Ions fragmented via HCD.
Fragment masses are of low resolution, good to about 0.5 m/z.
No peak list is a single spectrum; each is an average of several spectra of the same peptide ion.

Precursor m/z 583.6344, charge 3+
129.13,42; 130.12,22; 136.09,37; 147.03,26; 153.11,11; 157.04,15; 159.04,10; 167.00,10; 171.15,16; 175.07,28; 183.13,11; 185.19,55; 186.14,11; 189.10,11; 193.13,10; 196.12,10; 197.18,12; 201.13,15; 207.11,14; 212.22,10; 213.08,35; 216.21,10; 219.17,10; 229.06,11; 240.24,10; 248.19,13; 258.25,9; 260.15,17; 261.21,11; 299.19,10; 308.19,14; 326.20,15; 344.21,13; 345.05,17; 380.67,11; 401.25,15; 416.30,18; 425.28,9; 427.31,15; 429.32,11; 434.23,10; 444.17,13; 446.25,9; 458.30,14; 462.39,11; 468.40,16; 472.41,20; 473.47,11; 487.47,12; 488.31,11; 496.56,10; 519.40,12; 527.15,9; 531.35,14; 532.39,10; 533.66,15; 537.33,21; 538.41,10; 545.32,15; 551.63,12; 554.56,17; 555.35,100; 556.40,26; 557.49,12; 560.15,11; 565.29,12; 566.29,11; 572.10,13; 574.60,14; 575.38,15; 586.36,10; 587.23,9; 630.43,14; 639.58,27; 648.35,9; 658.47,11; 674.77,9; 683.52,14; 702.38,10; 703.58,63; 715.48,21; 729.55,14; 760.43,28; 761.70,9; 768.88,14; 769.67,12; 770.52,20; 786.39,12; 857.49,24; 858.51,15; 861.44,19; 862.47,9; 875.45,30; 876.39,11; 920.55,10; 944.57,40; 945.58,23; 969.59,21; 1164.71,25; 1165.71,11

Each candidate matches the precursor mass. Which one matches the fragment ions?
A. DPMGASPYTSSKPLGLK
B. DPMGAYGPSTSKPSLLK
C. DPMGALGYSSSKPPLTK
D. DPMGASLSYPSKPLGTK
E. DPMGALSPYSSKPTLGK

C

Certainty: 99%
Interpreted peaks: 147.03: y1; 248.19: y2; 458.30: y4; 555.35: y5; 683.52: y6; 770.52: y7; 857.49: y8; 429.32: y8++; 944.57: y9; 554.56: y10++; 1164.71: y11; 639.58: y12++; 703.58: y14++; 768.88: y15++; 213.08: b2; 401.25: b4; 129.13: y1-H2O; 537.33: y5-H2O; 185.19: a2; 344.21: b3 or y3-NH3; 136.09: Y immonium; 538.41: y5-H2O isotope; 556.40: y5 isotope; 858.51: y8 isotope; 945.58: y9 isotope; 1165.71: y11 isotope